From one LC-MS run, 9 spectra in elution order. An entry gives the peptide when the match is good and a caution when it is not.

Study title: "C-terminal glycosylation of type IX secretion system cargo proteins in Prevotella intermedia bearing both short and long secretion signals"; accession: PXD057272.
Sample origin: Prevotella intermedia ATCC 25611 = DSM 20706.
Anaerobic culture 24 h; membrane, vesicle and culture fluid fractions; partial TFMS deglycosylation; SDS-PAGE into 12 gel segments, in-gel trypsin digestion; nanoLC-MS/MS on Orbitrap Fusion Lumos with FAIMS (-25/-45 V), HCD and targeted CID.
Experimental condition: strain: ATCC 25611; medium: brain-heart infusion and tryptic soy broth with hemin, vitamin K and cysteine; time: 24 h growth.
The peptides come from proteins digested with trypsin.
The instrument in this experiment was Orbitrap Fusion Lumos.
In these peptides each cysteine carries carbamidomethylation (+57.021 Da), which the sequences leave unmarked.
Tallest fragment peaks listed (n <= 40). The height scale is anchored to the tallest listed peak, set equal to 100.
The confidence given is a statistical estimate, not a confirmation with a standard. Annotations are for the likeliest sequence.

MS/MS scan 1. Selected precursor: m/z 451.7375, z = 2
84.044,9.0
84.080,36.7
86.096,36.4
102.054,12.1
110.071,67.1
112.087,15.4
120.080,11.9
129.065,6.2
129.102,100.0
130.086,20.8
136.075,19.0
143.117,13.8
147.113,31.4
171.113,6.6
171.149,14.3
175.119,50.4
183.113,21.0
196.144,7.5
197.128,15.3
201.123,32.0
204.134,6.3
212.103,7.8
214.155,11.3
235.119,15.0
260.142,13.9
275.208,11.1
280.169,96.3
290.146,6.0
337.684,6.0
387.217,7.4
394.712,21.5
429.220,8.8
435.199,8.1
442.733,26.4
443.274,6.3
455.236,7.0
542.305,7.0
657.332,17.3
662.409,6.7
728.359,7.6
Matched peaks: E-H2O immonium at 84.044; L/I immonium at 86.096; a_1 at 102.054; R-NH3 immonium at 112.087; y_1 at 175.119; a_2 at 201.123; y_4^2 at 280.169; y_2 at 290.146; y_5^2 at 337.684; y_6^2 at 387.217; y_3-NH3 at 429.220; precursor-H2O^2 at 442.733; y_4-NH3 at 542.305; y_5-NH3 at 657.332; b_6 at 728.359
Best match: EVDLRDR [probable, 90%]
Order taken from the database: L4-R5

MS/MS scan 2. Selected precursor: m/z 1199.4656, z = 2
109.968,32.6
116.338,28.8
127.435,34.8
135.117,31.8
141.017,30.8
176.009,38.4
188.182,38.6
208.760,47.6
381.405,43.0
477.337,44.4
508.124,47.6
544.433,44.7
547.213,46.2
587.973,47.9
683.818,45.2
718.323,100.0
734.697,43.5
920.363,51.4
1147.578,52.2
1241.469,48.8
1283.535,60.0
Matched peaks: none
Best match: unassigned

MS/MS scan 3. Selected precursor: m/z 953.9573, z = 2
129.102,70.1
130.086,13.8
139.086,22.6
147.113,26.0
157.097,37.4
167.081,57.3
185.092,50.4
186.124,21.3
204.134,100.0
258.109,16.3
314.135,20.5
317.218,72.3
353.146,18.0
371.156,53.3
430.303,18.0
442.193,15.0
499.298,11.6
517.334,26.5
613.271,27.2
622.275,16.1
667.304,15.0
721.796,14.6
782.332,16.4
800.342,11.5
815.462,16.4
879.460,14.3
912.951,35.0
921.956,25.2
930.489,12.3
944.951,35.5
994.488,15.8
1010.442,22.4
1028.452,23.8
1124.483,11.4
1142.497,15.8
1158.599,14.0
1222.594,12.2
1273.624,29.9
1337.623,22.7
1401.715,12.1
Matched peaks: y_1-H2O at 129.102; y_1-NH3 at 130.086; y_1 at 147.113; y_12^2 at 613.271; y_6 at 667.304; y_7 at 782.332; precursor-CH4SO^2 at 921.956; precursor-H2O^2 at 944.951; b_9-H2O at 994.488; b_11-H2O at 1222.594
Best match: KIM(ox)RHDASGLDAYGDNK [likely, 75%]

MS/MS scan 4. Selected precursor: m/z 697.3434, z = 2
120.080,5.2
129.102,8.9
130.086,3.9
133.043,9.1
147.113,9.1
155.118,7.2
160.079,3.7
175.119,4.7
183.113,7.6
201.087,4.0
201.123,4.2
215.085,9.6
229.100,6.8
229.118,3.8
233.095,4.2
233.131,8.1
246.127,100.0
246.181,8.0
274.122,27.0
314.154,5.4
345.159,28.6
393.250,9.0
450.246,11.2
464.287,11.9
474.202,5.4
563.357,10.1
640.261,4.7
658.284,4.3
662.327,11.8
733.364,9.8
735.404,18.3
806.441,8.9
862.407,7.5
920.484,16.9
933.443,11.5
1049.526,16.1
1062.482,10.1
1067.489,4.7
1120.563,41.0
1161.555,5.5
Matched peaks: none
Best match: none found
Part of the spectrum fits: MTVEAEAPDFGAR (2+, m/z 697.32): y_1 at 175.119; b_2 at 233.095; y_4 at 450.246; y_6 at 662.327; y_7 at 733.364; y_8 at 862.407; y_9 at 933.443; y_10 at 1062.482; y_11 at 1161.555

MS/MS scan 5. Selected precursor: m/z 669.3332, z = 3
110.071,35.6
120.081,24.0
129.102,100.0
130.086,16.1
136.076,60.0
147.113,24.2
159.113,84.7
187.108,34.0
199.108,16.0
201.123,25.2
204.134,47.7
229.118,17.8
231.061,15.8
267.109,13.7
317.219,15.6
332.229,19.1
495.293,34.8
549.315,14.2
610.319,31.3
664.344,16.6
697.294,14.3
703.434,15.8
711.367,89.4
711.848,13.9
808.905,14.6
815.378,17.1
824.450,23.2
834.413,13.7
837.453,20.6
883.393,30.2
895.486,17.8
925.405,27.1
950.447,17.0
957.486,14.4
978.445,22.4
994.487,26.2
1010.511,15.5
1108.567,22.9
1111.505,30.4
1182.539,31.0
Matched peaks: none
Best match: not identified

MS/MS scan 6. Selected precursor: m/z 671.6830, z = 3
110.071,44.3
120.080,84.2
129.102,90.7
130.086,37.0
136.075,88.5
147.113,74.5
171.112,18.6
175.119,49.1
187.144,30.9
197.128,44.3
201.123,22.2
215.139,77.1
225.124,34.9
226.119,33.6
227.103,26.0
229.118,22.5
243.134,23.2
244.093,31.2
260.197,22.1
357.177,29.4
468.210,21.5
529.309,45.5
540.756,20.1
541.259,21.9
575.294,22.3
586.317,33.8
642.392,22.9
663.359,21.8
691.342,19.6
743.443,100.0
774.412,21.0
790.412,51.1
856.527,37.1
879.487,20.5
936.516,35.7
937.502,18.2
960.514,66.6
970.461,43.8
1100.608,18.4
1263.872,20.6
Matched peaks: none
Best match: unknown
Part of the spectrum fits: ELNEITLPTVGR (2+, m/z 671.37): y_1 at 175.119; b_2 at 243.134; b_3 at 357.177; y_5 at 529.309; y_6 at 642.392; y_7 at 743.443; y_8 at 856.527

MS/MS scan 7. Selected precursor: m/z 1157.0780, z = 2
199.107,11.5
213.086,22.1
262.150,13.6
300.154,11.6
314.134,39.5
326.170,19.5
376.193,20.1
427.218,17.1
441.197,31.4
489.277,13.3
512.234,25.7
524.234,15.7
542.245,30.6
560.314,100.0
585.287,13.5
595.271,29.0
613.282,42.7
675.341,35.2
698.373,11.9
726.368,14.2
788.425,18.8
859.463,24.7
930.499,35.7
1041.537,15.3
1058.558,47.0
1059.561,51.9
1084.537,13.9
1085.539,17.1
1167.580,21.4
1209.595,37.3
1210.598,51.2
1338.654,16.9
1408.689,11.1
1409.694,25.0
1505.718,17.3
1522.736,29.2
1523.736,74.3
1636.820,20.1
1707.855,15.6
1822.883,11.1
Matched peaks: none
Best match: no reliable match

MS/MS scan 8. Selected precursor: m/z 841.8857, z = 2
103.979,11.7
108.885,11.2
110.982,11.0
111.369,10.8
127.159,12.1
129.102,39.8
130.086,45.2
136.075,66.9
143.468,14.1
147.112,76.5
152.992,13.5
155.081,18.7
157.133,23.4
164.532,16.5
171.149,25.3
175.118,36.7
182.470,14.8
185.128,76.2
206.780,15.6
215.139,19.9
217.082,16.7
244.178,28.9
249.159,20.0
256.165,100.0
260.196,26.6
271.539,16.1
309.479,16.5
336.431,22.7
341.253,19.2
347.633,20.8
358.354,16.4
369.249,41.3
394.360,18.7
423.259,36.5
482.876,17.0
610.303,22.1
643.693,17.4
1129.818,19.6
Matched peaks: none
Best match: unknown

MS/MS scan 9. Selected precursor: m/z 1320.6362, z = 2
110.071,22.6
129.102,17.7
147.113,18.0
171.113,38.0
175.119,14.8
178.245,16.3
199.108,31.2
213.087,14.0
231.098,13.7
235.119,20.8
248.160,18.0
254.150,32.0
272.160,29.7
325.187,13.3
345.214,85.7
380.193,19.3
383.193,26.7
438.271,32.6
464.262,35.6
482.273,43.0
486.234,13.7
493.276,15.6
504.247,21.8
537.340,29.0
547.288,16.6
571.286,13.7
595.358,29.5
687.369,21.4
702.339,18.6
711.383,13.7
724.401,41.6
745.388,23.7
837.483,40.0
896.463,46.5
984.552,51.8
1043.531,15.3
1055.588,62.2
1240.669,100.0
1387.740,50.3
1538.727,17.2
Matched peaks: none
Best match: no confident match